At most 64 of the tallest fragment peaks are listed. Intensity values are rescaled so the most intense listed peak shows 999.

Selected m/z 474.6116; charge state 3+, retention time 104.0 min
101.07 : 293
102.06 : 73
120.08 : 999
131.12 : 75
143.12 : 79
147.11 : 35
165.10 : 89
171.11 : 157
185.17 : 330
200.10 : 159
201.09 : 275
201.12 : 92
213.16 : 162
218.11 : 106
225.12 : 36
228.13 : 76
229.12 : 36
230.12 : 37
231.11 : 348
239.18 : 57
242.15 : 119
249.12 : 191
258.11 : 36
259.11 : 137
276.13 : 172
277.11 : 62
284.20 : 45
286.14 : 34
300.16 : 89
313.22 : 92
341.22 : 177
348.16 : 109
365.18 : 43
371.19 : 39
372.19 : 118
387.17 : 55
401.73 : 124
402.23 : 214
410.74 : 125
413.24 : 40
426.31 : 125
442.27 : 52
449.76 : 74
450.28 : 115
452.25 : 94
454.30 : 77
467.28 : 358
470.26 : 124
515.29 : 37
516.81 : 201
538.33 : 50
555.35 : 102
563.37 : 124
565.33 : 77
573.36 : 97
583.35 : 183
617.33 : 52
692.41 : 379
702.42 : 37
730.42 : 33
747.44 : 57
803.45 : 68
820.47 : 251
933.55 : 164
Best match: EFLVLQEIFRK
Probability correct: 0.99
Alternative assignments: -
Molecular formula: C68H108N16O17
Theoretical neutral mass: 1420.8078 Da
Matched intensity: 58%
Bond coverage: 8 of 10
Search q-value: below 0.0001
Source protein: Calcium uptake protein 3, mitochondrial (Micu3, Q9CTY5)
Residues: 249-259
Species: Mus musculus
Order taken from the database: E1-F2, F9-R10
Fragment assignments: 120.08 immonium F | 692.41 y(5) | 467.28 y(7)^2 | 185.17 int(LV-CO) | 101.07 immonium Q | 820.47 y(6) | 402.23 y(6)-NH3^2 | 516.81 y(8)^2 | 249.12 a(2) | 933.55 y(7) | 213.16 int(LV) | 259.11 b(2)-H2O | 410.74 y(6)^2 | 401.73 y(6)-H2O^2 | 563.37 y(4) | 470.26 int(VLQE) | 242.15 int(LQ) | 372.19 b(3)-H2O | 450.28 y(3) | 573.36 y(9)^2 | 102.06 a(1) | 803.45 y(6)-NH3 | 371.19 int(LQE) | 702.42 a(6) | 258.11 int(QE) | 147.11 y(1) | 730.42 b(6)
Further peaks fit a co-eluting peptide: LGLGLEFQA, 2+, precursor 474.26. Ions: 171.11 b(2) | 218.11 y(2) | 284.20 b(3) | 341.22 b(4) | 365.18 y(3) | 454.30 b(5) | 583.35 b(6)

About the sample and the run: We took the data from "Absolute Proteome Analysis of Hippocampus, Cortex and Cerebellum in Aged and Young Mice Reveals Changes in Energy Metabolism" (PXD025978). The sample originates from Mus musculus. Sample details: strain: C57BL/10J; extract: SDS lysate, MED FASP LysC and trypsin digest. The peptides come from proteins digested with trypsin. The measurements used Q Exactive HF as the mass spectrometer and HCD for fragmentation.